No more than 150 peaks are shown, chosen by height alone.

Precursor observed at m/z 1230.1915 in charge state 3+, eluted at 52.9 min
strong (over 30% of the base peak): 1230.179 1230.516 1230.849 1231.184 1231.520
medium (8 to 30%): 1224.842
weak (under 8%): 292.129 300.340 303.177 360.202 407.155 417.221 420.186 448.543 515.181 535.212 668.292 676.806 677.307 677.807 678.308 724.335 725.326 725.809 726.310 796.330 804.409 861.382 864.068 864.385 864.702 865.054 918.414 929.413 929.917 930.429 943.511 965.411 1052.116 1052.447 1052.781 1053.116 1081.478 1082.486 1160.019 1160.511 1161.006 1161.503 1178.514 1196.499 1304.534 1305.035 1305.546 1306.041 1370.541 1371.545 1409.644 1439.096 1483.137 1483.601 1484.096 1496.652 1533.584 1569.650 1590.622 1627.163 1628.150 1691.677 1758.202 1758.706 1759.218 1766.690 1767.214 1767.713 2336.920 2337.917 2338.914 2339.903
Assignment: GAYQDFNGMDRDYGPGSYGGLDRDYGHGSYGGQR
Conf.: secure, 99%
Could also be: none
Molecular formula: C157H218N48O55S; Monoisotopic mass: 3687.5458 Da; Matched intensity: 83%; Bonds covered: 17 of 33; Neutral mass: 3687.553 Da
Ions assigned: 292.129 b3; 303.177 y2; 360.202 y3; 407.155 internal-YQD; 417.221 y4; 420.186 b4; 535.212 b5; 668.292 y12-NH3++; 676.806 y12++; 677.307 y12++ isotope; 677.807 y12++ 2nd isotope; 678.308 y12++ 3rd isotope; 724.335 y7; 725.326 y13-H2O++; 725.809 y13-NH3++; 726.310 y13-NH3++ isotope; 796.330 b7; 861.382 y8; 918.414 y9; 929.413 y17++; 929.917 y17++ isotope; 1081.478 y10; 1082.486 y10 isotope; 1160.019 y22++; 1160.511 y22++ isotope; 1161.006 y22++ 2nd isotope; 1161.503 y22++ 3rd isotope; 1178.514 y11-H2O; 1196.499 y11; 1230.179 parent+++; 1230.516 parent+++ isotope; 1230.849 parent+++ 2nd isotope; 1231.184 parent+++ 3rd isotope; 1304.534 b24++; 1305.035 b24++ isotope; 1305.546 b24++ 2nd isotope; 1306.041 b24++ 3rd isotope; 1370.541 b12; 1371.545 b12 isotope; 1483.137 b27++; 1533.584 b13; 1590.622 b14; 2336.920 b22; 2337.917 b22 isotope; 2338.914 b22 2nd isotope; 2339.903 b22 3rd isotope

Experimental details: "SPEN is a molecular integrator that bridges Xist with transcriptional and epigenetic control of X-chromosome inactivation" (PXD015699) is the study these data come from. Taxonomy: Mus musculus. The sample: material: nuclear extract; extract: GFP-trap immunoprecipitate. Cleaved with trypsin. Acquisition: HCD on Q Exactive HF-X.